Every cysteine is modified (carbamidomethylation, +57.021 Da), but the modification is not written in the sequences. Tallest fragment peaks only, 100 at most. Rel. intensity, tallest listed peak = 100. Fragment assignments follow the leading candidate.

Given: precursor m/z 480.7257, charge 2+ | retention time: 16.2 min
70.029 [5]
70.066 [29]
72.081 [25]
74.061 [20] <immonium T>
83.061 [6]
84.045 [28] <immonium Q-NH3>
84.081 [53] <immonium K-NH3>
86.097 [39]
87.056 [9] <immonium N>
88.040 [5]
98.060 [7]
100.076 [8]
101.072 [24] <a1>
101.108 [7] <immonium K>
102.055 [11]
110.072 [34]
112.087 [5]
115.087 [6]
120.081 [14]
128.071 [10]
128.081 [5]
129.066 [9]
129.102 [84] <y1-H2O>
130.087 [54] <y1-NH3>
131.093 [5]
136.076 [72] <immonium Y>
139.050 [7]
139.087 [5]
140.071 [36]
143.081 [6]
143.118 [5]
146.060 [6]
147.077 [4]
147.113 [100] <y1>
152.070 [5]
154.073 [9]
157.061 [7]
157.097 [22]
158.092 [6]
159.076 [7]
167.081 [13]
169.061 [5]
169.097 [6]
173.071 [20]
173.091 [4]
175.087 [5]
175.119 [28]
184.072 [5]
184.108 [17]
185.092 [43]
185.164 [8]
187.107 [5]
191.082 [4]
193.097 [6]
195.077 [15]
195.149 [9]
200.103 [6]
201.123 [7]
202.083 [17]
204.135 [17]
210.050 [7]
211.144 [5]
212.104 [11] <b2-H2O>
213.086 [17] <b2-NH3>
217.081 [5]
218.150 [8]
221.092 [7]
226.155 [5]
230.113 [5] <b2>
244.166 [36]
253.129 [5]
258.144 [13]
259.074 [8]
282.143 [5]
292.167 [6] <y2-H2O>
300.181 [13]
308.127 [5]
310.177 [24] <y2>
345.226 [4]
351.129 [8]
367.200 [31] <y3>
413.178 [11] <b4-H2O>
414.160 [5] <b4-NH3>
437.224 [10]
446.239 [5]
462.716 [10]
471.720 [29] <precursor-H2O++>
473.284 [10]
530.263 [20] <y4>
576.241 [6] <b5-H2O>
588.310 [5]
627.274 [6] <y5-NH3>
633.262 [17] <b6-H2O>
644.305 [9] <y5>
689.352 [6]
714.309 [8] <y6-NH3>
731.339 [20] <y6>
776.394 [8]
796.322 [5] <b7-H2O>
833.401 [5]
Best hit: QTSNYGYK - 0.99
Chemical formula: C42H61N11O15
Error: +2.1 ppm
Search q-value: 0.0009
Protein's organism: Caenorhabditis elegans
Observed mass: 959.437 Da
Order taken from the database: Q1-T2

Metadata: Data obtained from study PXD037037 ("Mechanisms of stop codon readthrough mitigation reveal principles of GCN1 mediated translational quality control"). Species listed for the study: Caenorhabditis elegans and Homo sapiens. Proteins were proteolysed with trypsin. Fragmentation: HCD; instrument: Q Exactive HF.